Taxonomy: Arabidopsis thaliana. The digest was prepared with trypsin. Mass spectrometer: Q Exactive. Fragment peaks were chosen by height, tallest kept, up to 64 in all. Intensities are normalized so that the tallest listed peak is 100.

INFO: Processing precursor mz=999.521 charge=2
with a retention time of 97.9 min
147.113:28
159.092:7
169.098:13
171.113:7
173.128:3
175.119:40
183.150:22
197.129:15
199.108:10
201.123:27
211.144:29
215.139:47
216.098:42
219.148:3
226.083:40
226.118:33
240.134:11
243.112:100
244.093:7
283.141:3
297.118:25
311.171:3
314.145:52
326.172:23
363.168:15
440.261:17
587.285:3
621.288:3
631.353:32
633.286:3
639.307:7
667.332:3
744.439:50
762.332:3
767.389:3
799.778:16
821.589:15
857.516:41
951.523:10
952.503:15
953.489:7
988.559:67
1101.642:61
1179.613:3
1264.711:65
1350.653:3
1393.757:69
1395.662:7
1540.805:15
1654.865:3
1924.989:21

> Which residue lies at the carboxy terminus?
R (arginine).

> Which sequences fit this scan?
EITNFEYLMILNTLAGR - high

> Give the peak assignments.
y1 at 175.119 | a2 at 215.139 | int TN at 216.098 | b3-H2O at 326.172 | int TNF at 363.168 | b5-H2O at 587.285 | y6 at 631.353 | y7 at 744.439 | y8 at 857.516 | y9 at 988.559 | y10 at 1101.642 | y11 at 1264.711 | b11-NH3 at 1350.653 | y12 at 1393.757 | y13 at 1540.805 | y14 at 1654.865

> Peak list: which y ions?
y1, y6, y7, y8, y9, y10, y11, y12, y13 and y14.

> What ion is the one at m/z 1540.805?
Peak at m/z 1540.805, assigned y13: the last 13 residues (FEYLMILNTLAGR), charge 1+.